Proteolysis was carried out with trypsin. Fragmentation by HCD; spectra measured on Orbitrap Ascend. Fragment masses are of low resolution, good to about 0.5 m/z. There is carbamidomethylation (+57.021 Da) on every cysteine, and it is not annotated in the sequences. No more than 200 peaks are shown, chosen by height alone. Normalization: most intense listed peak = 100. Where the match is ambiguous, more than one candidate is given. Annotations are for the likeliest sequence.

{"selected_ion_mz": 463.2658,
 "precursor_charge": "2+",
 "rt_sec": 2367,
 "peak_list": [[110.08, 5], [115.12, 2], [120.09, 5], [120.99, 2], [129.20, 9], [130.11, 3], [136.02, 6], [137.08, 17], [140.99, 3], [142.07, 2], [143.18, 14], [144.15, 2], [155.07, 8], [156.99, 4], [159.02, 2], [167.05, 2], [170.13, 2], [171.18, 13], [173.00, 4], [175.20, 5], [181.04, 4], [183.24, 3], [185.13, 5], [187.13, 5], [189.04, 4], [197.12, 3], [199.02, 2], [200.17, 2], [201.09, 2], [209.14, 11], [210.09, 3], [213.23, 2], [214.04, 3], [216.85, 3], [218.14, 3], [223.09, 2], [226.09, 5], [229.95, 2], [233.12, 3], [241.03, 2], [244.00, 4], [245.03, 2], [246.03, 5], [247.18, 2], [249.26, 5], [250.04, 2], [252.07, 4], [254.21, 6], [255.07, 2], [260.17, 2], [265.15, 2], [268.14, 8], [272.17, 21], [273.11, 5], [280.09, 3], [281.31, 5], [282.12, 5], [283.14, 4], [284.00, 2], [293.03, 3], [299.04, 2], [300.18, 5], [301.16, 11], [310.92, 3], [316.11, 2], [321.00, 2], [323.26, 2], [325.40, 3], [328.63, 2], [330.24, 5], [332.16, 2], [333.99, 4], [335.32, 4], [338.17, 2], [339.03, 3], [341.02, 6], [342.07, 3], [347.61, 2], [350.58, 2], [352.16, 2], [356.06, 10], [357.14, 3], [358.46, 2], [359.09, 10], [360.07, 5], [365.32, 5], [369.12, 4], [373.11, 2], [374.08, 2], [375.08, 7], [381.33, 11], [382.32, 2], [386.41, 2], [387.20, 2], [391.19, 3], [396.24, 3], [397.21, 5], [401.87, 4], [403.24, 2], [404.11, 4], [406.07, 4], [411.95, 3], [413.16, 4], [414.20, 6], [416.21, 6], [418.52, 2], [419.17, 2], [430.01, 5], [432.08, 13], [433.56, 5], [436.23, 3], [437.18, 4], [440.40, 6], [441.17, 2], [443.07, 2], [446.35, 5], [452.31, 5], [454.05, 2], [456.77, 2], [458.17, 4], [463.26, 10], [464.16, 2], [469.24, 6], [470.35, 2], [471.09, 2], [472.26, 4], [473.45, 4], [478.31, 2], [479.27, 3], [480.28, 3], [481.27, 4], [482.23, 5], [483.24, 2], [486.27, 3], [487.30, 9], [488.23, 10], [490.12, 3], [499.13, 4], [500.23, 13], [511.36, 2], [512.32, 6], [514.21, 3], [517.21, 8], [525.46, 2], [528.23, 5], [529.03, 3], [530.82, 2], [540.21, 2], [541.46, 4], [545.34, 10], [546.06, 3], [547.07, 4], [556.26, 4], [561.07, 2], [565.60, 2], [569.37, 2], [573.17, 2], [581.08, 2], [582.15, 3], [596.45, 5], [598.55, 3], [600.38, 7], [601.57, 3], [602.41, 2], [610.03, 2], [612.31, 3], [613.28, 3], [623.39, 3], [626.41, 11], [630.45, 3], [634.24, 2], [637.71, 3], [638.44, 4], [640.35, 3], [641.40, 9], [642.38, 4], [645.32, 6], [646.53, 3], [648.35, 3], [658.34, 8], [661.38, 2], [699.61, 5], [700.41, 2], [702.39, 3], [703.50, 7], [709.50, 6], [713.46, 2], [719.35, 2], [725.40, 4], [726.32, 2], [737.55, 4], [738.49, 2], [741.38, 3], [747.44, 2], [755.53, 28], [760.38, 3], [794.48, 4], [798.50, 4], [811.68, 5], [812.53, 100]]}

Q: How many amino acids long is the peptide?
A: The peptide has 8 residues.

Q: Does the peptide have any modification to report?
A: Yes, the peptide carries a heavy SILAC label on K8.

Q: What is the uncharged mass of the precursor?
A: 924.517 Da. Working: subtract the proton mass 1.00728 from the m/z, then multiply by 2.

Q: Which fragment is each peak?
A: 812.53 (y_7) | 755.53 (y_6) | 272.17 (a_3) | 137.08 (y_1-H2O) | 143.18 (a_2) | 171.18 (b_2) | 626.41 (y_5) | 381.33 (y_3) | 545.34 (b_5) | 641.40 (b_6-NH3) | 268.14 (y_2) | 658.34 (b_6) | 155.07 (y_1) | 414.20 (b_4) | 300.18 (b_3) | 642.38 (b_6-NH3 M+1) | 382.32 (y_3 M+1)

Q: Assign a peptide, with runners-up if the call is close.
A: LGENMILK[Label:13C(6)15N(2)]
Conf.: near certain

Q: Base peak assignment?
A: The peak at m/z 812.53 comes from y_7, that is, the last 7 residues (GENMILK), charge 1+.

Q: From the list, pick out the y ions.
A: y1, y2, y3, y5, y6 and y7.